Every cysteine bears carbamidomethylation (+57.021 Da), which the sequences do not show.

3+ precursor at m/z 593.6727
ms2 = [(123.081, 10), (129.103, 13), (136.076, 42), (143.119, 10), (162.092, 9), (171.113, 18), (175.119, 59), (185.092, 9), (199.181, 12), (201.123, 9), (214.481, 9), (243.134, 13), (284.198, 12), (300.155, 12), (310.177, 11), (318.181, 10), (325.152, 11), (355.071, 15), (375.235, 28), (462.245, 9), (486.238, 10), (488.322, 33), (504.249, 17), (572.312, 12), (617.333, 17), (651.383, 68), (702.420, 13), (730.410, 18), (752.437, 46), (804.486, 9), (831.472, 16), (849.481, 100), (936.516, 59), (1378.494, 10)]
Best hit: FGLEGLLLSPTYLSLR (confidence 99%)
Modified residues: none
Elemental formula: C84H135N19O23
Theoretical neutral mass: 1777.9978 Da
Error: -0.9 ppm
Explained intensity: 83%
Bonds covered: 11 of 15
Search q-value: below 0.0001
Protein's organism: Mus musculus
Peak labels: imm. Y = 136.076 | internal GL-CO = 143.119 | internal GL = 171.113 | y1+ = 175.119 | internal SP = 185.092 | internal LS = 201.123 | internal LE = 243.134 | internal GLL = 284.198 | internal GLE = 300.155 | b3+ = 318.181 | y3+ = 375.235 | b5-H2O+ = 486.238 | y4+ = 488.322 | b5+ = 504.249 | b6+ = 617.333 | y5+ = 651.383 | a7+ = 702.420 | b7+ = 730.410 | y6+ = 752.437 | y7-H2O+ = 831.472 | y7+ = 849.481 | y8+ = 936.516

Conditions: In terms of species, the sample is from Mus musculus. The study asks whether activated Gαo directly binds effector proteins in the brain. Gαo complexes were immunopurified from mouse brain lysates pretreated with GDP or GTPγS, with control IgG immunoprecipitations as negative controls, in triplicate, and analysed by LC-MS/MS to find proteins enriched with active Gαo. Sample details: material: whole brain lysate immunoprecipitate; treatment: anti-Gαo IP, GTPγS; dose: 100 µM nucleotide; extract: gel plug in-gel tryptic digest. Enzyme used for proteolysis: trypsin. Measurements were performed with Q Exactive Plus as the instrument.